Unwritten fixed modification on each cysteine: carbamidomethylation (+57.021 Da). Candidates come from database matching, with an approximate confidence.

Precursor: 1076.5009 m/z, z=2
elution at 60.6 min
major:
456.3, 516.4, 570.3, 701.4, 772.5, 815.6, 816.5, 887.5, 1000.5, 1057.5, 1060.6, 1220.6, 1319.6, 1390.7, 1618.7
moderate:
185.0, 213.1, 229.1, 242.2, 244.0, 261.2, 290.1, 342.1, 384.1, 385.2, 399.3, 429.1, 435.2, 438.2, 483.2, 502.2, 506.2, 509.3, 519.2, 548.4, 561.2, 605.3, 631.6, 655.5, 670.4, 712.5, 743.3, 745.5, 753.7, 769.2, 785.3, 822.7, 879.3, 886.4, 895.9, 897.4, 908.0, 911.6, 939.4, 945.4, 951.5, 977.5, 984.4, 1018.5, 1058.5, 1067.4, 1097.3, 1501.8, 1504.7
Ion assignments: 185.0 y1, 456.3 y4, 570.3 y5, 701.4 y6, 772.5 y7, 887.5 y8, 1000.5 y9, 1057.5 y10, 1220.6 y11, 1319.6 y12, 1390.7 y13, 1504.7 y14, 1618.7 y15, 435.2 b4, 438.2 y4-H2O, 213.1 b2-H2O, 745.5 b7-NH3, 1067.4 prec-H2O 2+, 1058.5 y10 isotope
Peptide matches:
1. ETFGVNNAVYGIDAMNPSSR[Label:13C(6)15N(4)] (99%)
Mods: a heavy SILAC label on R20; Monoisotopic mass: 2150.9930 Da; Error: -2.7 ppm; Matched intensity: 50%; Bond coverage: 14 of 19; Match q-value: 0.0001; Protein match: Eukaryotic translation initiation factor 3 subunit J (EIF3J, O75822); Protein positions: 134-153; Neutral mass: 2150.987 Da; Residues whose order the peaks leave open: E1-G4, P17-S19

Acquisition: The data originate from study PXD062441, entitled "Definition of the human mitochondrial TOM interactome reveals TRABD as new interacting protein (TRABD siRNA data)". Biological source: Homo sapiens. Sample details: strain: HEK293 Flp-In T-REx; material: whole cell lysate; medium: SILAC DMEM high glucose with 10% dialyzed FBS; time: 72 h after siRNA transfection; silac mix: TRABD siRNA versus non-targeting siRNA. Proteins were subjected to digestion with trypsin. MS2 spectra: HCD, acquired on Orbitrap Ascend. Expect fragment mass errors of up to 0.5 m/z.